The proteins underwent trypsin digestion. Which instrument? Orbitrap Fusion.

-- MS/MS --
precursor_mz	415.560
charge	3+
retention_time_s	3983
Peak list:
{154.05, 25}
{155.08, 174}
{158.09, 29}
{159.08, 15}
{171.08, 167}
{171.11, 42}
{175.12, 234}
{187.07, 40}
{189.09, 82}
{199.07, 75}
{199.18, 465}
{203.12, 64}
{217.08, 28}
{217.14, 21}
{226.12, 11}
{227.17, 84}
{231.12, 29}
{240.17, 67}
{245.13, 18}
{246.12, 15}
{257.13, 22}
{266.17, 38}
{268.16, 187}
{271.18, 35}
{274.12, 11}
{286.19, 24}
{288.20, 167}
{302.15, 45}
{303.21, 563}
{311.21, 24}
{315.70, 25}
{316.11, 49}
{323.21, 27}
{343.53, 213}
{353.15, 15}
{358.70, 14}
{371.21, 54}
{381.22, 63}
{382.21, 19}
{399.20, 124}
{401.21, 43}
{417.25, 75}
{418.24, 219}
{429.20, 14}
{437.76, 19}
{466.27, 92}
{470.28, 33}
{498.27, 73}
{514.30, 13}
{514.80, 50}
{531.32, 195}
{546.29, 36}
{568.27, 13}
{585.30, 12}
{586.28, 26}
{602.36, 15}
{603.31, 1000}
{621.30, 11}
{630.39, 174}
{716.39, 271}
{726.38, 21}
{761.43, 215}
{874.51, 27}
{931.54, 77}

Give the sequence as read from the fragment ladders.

Charge 3+ and m/z 415.560 put the neutral mass of the precursor at 1243.658 Da.

For the y series, read from the C-terminus and start from water plus a proton (19.018):
y1 175.12: +156.10 = R
y2 303.21: +128.09 = K
y3 418.24: +115.03 = D
y4 531.32: +113.08 = L/I
y5 630.39: +99.07 = V
y6 761.43: +131.04 = M
y7 874.51: +113.08 = L/I
y8 931.54: +57.03 = G
Intact peptide (MH+) less the final y ion: 313.13 = a gap (residues unknown)

That gives [gap 313.13]GLMVLDKR; these steps do not settle the rest. L stands for leucine or isoleucine, which have the same mass.

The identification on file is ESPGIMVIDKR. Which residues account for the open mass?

313.13 Da is ESP, whose residues add up to 313.127.
The whole peptide comes to 1243.659 Da, against 1243.658 measured.

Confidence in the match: 99%
Ions assigned: 158.09 is y1-NH3; 175.12 is y1; 189.09 is a2; 199.07 is b2-H2O; 217.08 is b2; 266.17 is y4++; 268.16 is int PGI; 286.19 is y2-NH3; 302.15 is int GIM; 303.21 is y2; 315.70 is y5++; 343.53 is y9+++; 353.15 is b4-H2O; 381.22 is y6++; 399.20 is int PGIM; 401.21 is y3-NH3; 418.24 is y3; 437.76 is y7++; 466.27 is y8++; 498.27 is int PGIMV; 514.30 is y4-NH3; 514.80 is y9++; 531.32 is y4; 630.39 is y5; 761.43 is y6; 874.51 is y7; 931.54 is y8